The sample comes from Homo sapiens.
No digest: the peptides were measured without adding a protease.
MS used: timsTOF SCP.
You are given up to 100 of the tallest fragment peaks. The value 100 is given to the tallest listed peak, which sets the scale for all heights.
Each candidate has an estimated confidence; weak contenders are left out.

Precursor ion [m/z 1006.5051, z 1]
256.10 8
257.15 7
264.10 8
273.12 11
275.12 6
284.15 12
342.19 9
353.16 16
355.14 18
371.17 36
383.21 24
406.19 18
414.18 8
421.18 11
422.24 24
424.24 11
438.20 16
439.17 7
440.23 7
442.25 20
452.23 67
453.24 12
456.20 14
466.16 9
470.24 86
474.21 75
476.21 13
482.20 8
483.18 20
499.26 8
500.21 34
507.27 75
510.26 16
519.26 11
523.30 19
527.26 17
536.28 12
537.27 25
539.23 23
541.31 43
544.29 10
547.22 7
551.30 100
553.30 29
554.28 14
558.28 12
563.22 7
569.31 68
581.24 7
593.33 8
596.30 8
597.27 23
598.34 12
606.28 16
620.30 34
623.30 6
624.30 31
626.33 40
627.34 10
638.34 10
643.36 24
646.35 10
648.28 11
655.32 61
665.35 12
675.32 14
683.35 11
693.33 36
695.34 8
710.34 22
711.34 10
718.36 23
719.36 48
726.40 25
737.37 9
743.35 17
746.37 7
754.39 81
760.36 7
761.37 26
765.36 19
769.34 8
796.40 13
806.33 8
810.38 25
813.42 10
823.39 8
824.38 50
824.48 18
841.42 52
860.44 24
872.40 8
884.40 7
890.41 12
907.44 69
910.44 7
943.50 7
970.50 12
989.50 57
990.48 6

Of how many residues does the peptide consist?
Length: 9 residues.

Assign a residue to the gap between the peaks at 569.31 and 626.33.
The interval measures 57.02 and matches glycine (G), residue mass 57.02.

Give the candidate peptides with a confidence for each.
VPWSVGQSF
Chance of being right: 0.99

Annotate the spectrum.
273.12 → internal GQS
353.16 → internal PWS-H2O
371.17 → internal PWS
383.21 → b3
438.20 → y4
442.25 → a4
452.23 → b4-H2O
453.24 → b4-H2O iso1
470.24 → b4
519.26 → y5-H2O
527.26 → internal PWSVG
537.27 → y5
541.31 → a5
551.30 → b5-H2O
569.31 → b5
598.34 → a6
624.30 → y6
626.33 → b6
655.32 → internal PWSVGQ
726.40 → a7
737.37 → b7-NH3
754.39 → b7
810.38 → y7
813.42 → a8
841.42 → b8
890.41 → y8-NH3
907.44 → y8

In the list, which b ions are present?
b3, b4, b5, b6, b7 and b8.

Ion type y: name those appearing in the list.
y4, y5, y6, y7 and y8.

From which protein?
Cortactin-binding protein 2 (CTTNBP2, Q8WZ74), residues 1060 to 1068.

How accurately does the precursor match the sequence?
With a calculated m/z of 1006.4993, the error comes to +5.8 ppm.